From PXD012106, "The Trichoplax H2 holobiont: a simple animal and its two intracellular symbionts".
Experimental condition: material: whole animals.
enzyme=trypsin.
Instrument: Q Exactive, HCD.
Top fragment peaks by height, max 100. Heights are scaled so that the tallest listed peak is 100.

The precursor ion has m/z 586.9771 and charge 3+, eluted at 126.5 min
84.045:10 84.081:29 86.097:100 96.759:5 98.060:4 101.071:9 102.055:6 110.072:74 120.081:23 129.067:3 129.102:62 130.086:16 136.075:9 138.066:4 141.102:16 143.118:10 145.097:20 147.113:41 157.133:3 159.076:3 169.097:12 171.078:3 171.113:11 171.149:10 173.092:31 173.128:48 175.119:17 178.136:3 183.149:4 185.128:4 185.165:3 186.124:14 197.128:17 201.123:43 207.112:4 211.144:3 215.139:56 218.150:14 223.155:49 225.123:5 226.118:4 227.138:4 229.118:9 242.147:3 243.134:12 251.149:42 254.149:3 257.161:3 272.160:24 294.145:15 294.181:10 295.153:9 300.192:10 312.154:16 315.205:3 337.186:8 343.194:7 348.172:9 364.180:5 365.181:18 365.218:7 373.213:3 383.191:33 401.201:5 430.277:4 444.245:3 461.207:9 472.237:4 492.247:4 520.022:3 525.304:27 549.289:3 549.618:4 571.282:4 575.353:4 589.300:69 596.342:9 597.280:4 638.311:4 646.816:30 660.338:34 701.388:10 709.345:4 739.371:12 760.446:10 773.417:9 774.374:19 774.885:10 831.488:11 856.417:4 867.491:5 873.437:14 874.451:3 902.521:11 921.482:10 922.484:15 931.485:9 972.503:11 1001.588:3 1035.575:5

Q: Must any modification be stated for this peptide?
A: No modification to report.

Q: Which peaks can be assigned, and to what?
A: {"y1 +K": 147.113, "y2 +A": 218.150, "y6": 638.311, "y7 +A": 709.345, "y8 +F": 856.417, "y12(2+)": 646.816, "y14(2+) +GK": 739.371, "y15(2+) +A": 774.885, "b2 +IP": 211.144, "y1-H2O": 129.102, "y1-NH3": 130.086, "y2-NH3": 201.123, "a2": 183.149, "internal PAG": 226.118, "internal AGK": 257.161, "E-H2O immonium": 84.045, "K-NH3 immonium": 84.081, "L/I immonium": 86.097, "Q immonium": 101.071, "E immonium": 102.055, "F immonium": 120.081}

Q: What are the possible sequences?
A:
1) IPAGKPPNQFAFSGEAK, 0.99
Probable co-eluting peptide: EISALAPPTM(+15.99)K, 2+, precursor 587.31. Ions: b2 243.134, y2 294.145, b4 401.201, y4 492.247, y5 589.300, y6 660.338, y7 773.417, y9 931.485